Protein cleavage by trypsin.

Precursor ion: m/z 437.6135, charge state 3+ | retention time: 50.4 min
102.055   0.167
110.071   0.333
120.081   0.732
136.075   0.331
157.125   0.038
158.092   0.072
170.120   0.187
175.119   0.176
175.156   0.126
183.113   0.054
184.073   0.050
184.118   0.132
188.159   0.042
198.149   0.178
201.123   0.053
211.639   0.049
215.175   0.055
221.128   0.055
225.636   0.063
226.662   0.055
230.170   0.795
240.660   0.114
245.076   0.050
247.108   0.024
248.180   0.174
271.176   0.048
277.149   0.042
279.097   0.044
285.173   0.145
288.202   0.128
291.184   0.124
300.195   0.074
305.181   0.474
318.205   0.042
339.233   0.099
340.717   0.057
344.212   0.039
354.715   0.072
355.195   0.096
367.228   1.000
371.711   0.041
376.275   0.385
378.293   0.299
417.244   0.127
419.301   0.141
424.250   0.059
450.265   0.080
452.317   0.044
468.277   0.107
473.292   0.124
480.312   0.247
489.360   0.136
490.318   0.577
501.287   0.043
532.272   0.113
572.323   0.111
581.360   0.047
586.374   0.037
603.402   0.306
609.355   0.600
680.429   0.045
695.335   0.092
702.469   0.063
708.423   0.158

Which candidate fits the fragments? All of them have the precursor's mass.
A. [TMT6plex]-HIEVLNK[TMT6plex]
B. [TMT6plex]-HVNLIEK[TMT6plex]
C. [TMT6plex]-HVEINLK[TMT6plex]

Option A: [TMT6plex]-HIEVLNK[TMT6plex]. Matches (b and y ions) = 13 for A, 4 for B and 8 for C.

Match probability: 98%
Fragment assignments:
376.275: y1
490.318: y2
603.402: y3
702.469: y4
367.228: b1
184.118: b1^2
480.312: b2
240.660: b2^2
609.355: b3
305.181: b3^2
708.423: b4
354.715: b4^2
468.277: b6^2
473.292: y2-NH3
586.374: y3-NH3
339.233: a1
452.317: a2
581.360: a3
680.429: a4
102.055: immonium E
110.071: immonium H
230.170: whole tag